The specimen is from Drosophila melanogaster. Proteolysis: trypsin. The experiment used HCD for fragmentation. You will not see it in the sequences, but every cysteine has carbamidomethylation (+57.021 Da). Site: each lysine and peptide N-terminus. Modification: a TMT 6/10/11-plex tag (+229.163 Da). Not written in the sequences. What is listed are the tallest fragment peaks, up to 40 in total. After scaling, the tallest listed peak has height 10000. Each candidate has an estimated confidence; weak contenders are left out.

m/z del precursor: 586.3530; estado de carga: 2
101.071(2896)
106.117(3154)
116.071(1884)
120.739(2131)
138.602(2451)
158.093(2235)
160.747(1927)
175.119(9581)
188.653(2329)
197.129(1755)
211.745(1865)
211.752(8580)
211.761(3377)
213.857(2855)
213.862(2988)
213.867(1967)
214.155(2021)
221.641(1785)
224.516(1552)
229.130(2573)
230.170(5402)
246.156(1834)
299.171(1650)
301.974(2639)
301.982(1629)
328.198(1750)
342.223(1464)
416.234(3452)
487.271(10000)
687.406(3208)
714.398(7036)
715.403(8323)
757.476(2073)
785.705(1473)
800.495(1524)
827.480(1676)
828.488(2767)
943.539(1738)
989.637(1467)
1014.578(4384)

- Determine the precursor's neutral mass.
  Evaluating 2 × (m/z − 1.00728) gives 1170.691 Da.

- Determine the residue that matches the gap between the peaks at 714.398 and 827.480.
  Gap 113.082: leucine or isoleucine (L/I), residue mass 113.084.

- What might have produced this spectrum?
  * GEAVQLVAR 0.99

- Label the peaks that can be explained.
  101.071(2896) Imm-Q
106.117(3154) ?
116.071(1884) ?
120.739(2131) ?
138.602(2451) ?
158.093(2235) y1-NH3
160.747(1927) ?
175.119(9581) y1
188.653(2329) ?
197.129(1755) ?
211.745(1865) ?
211.752(8580) ?
211.761(3377) ?
213.857(2855) ?
213.862(2988) ?
213.867(1967) ?
214.155(2021) ?
221.641(1785) ?
224.516(1552) ?
229.130(2573) y2-NH3
230.170(5402) cleaved tag
246.156(1834) y2
299.171(1650) int(AVQ)
301.974(2639) ?
301.982(1629) ?
328.198(1750) y3-NH3
342.223(1464) ?
416.234(3452) b2
487.271(10000) b3
687.406(3208) ?
714.398(7036) b5
715.403(8323) ?
757.476(2073) ?
785.705(1473) ?
800.495(1524) ?
827.480(1676) b6
828.488(2767) ?
943.539(1738) ?
989.637(1467) ?
1014.578(4384) ?

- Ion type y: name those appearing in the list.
  y1 and y2.

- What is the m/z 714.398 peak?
  Identity of m/z 714.398: b5 - the first 5 residues (GEAVQ), charge 1+.